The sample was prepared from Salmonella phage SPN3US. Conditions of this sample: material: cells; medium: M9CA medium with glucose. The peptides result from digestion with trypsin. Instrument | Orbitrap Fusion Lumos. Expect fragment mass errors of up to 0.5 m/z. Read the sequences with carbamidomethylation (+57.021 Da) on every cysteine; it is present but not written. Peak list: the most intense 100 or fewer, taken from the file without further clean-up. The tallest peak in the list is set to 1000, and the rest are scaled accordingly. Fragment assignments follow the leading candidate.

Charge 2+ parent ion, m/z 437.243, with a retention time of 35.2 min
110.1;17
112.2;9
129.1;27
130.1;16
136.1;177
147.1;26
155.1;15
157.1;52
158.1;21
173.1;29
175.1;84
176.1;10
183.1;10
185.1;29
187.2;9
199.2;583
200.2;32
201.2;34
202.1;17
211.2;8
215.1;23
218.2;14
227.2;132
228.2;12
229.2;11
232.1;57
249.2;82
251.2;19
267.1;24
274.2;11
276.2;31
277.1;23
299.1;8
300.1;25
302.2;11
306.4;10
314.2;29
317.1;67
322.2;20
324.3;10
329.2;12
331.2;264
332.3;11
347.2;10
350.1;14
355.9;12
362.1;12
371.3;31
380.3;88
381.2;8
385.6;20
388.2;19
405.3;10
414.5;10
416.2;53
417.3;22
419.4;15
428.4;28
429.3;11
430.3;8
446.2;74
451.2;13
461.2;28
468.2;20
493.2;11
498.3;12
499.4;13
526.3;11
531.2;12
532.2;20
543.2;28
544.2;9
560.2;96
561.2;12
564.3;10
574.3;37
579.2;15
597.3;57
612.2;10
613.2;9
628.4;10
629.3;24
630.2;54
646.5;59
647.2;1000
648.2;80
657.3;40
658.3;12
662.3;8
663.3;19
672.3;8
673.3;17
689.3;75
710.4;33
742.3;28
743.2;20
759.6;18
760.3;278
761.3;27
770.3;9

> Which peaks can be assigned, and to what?
  175.1 y1
  232.1 y2
  331.2 y3
  446.2 y4
  560.2 y5
  647.2 y6
  760.3 y7
  227.2 b2
  157.1 y1-H2O
  629.3 y6-H2O
  630.2 y6-NH3
  742.3 y7-H2O
  199.2 a2
  561.2 y5 13C
  648.2 y6 13C
  761.3 y7 13C

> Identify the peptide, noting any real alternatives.
LLSNDVGR (99%)

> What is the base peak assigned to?
For m/z 647.2, the assignment is y6: the last 6 residues (SNDVGR), charge 1+.

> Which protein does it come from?
Uncharacterized protein (SPN3US_0060, G5DEF3), residues 23 to 30.